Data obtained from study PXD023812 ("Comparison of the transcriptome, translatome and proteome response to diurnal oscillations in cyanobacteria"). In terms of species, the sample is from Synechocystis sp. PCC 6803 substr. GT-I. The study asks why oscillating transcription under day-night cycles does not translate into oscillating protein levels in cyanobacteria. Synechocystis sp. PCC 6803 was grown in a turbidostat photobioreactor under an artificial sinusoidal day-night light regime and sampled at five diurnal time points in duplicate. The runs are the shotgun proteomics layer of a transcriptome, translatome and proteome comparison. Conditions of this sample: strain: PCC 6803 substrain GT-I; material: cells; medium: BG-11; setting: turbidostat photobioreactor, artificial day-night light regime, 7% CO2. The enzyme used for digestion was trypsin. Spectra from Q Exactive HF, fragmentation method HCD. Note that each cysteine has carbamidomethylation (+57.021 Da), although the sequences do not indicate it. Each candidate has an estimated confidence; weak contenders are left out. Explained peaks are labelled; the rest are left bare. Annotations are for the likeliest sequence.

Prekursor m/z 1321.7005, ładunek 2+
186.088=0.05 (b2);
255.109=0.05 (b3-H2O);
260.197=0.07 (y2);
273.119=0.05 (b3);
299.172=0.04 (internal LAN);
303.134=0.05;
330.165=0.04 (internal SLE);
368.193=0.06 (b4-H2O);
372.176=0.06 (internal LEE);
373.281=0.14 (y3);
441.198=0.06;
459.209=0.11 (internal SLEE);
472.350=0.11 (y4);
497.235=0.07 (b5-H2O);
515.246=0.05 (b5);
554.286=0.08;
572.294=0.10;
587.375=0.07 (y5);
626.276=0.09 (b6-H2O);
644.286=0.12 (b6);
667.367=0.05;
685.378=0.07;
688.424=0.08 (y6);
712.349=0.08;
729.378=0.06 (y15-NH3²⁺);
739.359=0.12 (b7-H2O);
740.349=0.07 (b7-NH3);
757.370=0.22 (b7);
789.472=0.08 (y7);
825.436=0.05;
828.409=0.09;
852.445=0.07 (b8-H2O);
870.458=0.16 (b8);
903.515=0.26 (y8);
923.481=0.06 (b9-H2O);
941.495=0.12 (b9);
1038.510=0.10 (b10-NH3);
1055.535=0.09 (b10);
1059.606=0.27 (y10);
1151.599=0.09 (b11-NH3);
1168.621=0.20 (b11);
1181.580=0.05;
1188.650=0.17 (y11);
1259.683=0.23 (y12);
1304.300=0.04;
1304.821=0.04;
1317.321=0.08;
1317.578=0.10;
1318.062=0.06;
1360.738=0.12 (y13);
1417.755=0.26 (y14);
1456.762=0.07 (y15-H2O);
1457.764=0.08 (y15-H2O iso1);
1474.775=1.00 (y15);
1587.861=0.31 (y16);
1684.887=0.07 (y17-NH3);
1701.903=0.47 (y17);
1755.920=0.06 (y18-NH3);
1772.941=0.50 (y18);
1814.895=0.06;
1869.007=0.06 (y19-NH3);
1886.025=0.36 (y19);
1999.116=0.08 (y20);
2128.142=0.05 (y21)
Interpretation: GQSLEEILANLGGTAEGVNTTDVLIK
Confidence: high
Could also be: -
PTMs: none; Chemical formula: C113H192N30O42; Precursor mass error: +2.0 ppm; Explained intensity: 87%; Bond coverage: 21 of 25; Order not fixed by the main ion series: G1-Q2, L4-E5, G17-V18, I25-K26